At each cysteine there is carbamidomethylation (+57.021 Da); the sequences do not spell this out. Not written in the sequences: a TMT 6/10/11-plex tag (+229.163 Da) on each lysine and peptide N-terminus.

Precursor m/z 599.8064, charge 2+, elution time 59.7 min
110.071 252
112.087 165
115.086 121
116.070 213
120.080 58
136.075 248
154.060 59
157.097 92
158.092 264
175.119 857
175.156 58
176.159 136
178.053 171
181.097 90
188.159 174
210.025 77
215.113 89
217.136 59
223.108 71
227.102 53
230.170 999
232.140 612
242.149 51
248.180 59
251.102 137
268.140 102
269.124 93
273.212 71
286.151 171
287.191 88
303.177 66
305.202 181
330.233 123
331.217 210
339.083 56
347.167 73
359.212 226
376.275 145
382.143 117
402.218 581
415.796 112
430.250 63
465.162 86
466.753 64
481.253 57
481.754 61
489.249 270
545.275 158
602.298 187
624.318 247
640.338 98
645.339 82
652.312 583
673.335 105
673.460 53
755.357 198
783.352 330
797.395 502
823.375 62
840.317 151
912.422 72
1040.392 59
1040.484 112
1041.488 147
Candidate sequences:
1. GN[Deamidated]SYMIQR [confident, 99%]
PTMs: deamidation on N2
Monoisotopic mass: 1197.6015 Da
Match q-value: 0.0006
Fragment ions: 175.119 is y(1); 303.177 is y(2); 797.395 is y(6); 912.422 is y(7); 287.191 is b(1); 402.218 is b(2); 489.249 is b(3); 652.312 is b(4); 783.352 is b(5); 158.092 is y(1)-NH3; 286.151 is y(2)-NH3; 624.318 is a(4); 755.357 is a(5); 382.143 is internal SYM; 112.087 is imm. R-NH3; 136.075 is imm. Y; 230.170 is intact tag

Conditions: Sample: Homo sapiens. Recorded for this sample: strain: KKU-100; material: biliary tract cancer cells; extract: whole proteome. Enzymatic digestion was performed using trypsin. Instrument for these spectra: Q Exactive.